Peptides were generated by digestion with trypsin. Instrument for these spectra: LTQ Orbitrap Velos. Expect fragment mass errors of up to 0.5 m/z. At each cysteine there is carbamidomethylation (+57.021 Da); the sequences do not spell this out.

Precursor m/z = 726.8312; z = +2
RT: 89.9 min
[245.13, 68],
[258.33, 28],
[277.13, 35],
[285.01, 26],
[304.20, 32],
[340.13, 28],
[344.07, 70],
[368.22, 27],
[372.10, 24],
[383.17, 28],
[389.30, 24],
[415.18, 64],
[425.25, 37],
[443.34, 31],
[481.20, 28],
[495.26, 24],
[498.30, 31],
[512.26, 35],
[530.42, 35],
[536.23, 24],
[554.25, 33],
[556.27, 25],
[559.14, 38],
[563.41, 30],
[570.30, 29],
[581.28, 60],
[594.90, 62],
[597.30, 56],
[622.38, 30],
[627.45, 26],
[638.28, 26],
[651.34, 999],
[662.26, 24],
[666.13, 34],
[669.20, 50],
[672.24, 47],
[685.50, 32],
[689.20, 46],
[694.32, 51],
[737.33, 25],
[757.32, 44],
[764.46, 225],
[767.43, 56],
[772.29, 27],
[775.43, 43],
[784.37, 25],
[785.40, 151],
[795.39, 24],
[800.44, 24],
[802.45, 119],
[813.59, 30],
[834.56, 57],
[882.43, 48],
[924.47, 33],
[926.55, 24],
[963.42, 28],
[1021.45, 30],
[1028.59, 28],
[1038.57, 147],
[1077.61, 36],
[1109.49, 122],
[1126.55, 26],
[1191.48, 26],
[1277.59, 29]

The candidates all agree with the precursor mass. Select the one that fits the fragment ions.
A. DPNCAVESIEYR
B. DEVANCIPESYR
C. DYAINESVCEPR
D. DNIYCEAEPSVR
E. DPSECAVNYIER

Candidate B: DEVANCIPESYR.

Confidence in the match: near certain, 99%
Peak assignments:
- b_2, 245.13
- b_4, 415.18
- y_3, 425.25
- b_5-NH3, 512.26
- y_4-H2O, 536.23
- y_4, 554.25
- y_5, 651.34
- b_6-NH3, 672.24
- b_6, 689.20
- y_6, 764.46
- b_7-H2O, 784.37
- b_7-NH3, 785.40
- b_7, 802.45
- b_8-NH3, 882.43
- y_7, 924.47
- y_8-NH3, 1021.45
- b_9, 1028.59
- y_8, 1038.57
- y_9, 1109.49